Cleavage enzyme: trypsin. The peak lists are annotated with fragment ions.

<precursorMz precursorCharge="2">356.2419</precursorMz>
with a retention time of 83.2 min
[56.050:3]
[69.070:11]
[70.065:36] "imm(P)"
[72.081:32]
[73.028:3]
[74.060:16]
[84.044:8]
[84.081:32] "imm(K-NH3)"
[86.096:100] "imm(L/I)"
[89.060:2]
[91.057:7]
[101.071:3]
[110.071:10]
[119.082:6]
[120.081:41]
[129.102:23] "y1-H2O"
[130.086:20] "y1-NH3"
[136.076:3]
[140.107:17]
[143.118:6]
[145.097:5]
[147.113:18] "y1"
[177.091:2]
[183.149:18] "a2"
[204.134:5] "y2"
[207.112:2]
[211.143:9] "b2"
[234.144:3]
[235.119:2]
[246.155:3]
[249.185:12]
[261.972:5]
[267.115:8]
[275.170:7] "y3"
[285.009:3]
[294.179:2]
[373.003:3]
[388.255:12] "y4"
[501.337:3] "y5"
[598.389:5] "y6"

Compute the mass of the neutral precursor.
710.469 Da; that is (m/z − 1.00728) times 2.

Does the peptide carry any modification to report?
None to report.

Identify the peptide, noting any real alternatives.
1. IPILAGK - 99%

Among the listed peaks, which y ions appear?
y1, y2, y3, y4, y5 and y6.